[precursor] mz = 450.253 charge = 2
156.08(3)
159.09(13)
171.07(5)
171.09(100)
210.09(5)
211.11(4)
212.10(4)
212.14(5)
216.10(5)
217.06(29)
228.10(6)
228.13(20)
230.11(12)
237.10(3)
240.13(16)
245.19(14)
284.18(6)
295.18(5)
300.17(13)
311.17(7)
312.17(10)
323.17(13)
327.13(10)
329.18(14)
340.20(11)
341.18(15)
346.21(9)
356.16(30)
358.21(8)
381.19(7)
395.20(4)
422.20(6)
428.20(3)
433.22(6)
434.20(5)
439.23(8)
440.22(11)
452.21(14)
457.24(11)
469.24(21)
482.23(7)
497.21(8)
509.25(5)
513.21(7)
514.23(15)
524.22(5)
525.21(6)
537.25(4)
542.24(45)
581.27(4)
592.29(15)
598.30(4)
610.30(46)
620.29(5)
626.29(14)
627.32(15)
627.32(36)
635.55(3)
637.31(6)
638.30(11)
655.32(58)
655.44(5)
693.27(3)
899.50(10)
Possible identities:
1. NPGSLWIL: 0.90
Calculated monoisotopic mass: 898.4913 Da | Explained intensity: 26% | Backbone bonds with an ion: 4 of 7 | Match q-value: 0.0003 | Specificity: one end was not made by the enzyme
Annotation:
| m/z | ion |
|---|---|
| 159.09 | immonium W |
| 212.10 | b(2)+ |
| 245.19 | y(2)+ |
| 356.16 | b(4)+ |
| 452.21 | b(5)-NH3+ |
| 469.24 | b(5)+ |
| 627.32 | a(6)+ |
| 637.31 | b(6)-H2O+ |
| 638.30 | b(6)-NH3+ |
| 655.32 | b(6)+ |
| 899.50 | precursor+ |

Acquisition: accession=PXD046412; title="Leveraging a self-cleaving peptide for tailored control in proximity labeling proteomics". Sample source (organism): Homo sapiens. Experimental condition: material: cells; extract: streptavidin pull-down of biotinylated proteins. Proteins were subjected to digestion with trypsin. Mass spectrometer: Q Exactive HF. Note that fragments of known charge are reported as if singly charged.